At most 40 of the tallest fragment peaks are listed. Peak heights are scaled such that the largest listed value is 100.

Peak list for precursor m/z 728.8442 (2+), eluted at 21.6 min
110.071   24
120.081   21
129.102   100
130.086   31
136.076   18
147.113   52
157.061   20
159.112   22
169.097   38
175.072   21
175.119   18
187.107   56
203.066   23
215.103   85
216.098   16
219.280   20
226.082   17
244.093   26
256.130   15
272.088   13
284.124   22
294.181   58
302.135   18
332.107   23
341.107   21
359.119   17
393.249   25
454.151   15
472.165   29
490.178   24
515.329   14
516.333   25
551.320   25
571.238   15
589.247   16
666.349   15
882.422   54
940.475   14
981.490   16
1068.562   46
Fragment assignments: 147.113 is y1; 294.181 is y2; 393.249 is y3; 551.320 is y5; 666.349 is y6; 882.422 is y8; 981.490 is y9; 215.103 is b2; 302.135 is b3; 129.102 is y1-H2O; 130.086 is y1-NH3; 284.124 is b3-H2O; 187.107 is a2; 157.061 is internal SS-H2O; 175.072 is internal SS; 203.066 is internal DS; 332.107 is internal SED; 120.081 is immonium F
Interpretation: VDSSSVSEDSAVFK (secure, 99%)
Formula: C61H97N15O26 | Precursor error: +0.6 ppm | Matched intensity: 59% | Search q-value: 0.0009 | Observed mass: 1455.674 Da | Residues the ladder does not order: V1-D2, S7-E8, S10-A11

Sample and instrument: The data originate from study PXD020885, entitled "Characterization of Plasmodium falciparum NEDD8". Species sampled: Saccharomyces cerevisiae. Sample details: strain: BY4741; material: anti-HA immunoprecipitate of cell lysate; genotype: rub1 deletion expressing HA-tagged P. falciparum NEDD8; treatment: anti-HA immunoprecipitation; medium: YPD; extract: in-gel tryptic digest. The peptides come from proteins digested with trypsin. Fragmentation: HCD; instrument: Q Exactive HF.